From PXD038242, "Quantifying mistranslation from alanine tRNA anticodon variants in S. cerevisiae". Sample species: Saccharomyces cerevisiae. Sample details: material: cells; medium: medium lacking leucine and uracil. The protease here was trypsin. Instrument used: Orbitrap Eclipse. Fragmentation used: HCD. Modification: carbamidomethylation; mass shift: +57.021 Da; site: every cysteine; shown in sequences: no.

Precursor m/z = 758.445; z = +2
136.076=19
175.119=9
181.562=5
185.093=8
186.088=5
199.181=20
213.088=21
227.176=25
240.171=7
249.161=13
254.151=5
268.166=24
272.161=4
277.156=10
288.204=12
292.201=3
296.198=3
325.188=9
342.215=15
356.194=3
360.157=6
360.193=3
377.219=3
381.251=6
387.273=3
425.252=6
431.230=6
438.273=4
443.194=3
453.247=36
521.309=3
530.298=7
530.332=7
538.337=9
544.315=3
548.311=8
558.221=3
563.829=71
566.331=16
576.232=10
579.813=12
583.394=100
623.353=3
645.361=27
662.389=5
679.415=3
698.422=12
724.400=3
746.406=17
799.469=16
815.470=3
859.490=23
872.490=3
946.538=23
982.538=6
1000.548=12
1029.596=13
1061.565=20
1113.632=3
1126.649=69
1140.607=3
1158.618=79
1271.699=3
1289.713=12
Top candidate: ILYPK(ac)LTDLEIR
Est. probability: 99%
Mods: acetylation on K5; Calculated monoisotopic mass: 1514.8708 Da; Explained intensity: 39%; From protein: Casein kinase II subunit alpha (CKA1, P15790); Residues the ladder does not order: L9-E10
Peak identities:
563.829 → y9++
1126.649 → y9+
645.361 → y5+
227.176 → b2+
859.490 → y7+
199.181 → a2+
136.076 → imm(Y)
746.406 → y6+
1029.596 → y8+
1289.713 → y10+
288.204 → y2+
175.119 → y1+
530.332 → y4+
431.230 → internal-YPK(ac)
381.251 → internal-PK(ac)L
662.389 → b11-H2O++
1271.699 → y10-H2O+
544.315 → internal-LYPK(ac)